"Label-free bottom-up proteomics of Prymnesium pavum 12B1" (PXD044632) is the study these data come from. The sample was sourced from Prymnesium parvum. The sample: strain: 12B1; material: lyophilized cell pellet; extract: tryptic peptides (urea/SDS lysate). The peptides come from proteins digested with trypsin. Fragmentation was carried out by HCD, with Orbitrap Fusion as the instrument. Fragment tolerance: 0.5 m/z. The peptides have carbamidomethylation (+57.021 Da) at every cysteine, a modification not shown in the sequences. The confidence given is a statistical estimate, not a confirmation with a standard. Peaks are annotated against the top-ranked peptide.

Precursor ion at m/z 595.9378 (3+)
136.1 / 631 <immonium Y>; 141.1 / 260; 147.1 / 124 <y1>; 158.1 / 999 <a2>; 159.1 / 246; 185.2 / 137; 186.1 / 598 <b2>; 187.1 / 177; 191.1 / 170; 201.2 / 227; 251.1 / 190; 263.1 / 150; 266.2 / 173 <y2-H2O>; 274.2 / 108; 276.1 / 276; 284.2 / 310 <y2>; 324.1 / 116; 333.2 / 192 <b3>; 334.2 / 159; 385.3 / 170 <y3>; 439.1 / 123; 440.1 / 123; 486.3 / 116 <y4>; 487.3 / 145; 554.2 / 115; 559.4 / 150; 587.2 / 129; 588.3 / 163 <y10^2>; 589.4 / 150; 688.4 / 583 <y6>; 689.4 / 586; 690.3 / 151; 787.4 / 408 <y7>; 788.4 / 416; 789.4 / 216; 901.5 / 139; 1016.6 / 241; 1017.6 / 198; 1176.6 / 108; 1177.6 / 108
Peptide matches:
1) NAFDYCDIVTTTTHK - confident, 99%
Modifications: only the fixed ones | Formula: C77H116N20O27S | Mass error: -6.9 ppm | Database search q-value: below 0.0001 | Order not shown by the fragments: N1-A2, D4-Y5, C6-I8